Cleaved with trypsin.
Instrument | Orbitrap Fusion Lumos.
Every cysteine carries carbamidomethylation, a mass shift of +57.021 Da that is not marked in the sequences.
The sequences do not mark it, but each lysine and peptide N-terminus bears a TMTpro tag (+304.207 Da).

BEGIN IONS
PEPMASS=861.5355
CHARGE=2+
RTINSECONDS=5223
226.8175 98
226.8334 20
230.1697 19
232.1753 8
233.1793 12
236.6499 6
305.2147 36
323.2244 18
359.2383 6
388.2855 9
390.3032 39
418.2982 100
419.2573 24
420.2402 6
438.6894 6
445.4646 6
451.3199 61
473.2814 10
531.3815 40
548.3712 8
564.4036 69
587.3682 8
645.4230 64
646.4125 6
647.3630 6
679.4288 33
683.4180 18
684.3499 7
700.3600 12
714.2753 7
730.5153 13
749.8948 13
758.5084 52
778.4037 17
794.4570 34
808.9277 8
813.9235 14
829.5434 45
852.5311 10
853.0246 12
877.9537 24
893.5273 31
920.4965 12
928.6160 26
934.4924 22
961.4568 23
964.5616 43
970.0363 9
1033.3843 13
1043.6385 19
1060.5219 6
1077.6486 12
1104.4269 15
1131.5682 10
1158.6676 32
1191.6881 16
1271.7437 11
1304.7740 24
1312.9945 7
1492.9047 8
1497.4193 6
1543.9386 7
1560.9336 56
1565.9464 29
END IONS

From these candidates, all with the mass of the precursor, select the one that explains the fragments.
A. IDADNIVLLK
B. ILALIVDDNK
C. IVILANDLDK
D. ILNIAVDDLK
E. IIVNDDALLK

Candidate D: ILNIAVDDLK.

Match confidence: 99%
Annotated peaks:
ion	m/z
b1	418.2982
y2	564.4036
b3	645.4230
y1	451.3199
b4	758.5084
b5	829.5434
y6	964.5616
b2	531.3815
a1	390.3032
whole tag	305.2147
y4	794.4570
y3	679.4288
b8	1158.6676
y5	893.5273
b6	928.6160
y9	1304.7740
b7	1043.6385
y8	1191.6881
a4	730.5153
precursor-NH3^2+	853.0246
y7	1077.6486
b9	1271.7437
precursor-H2O^2+	852.5311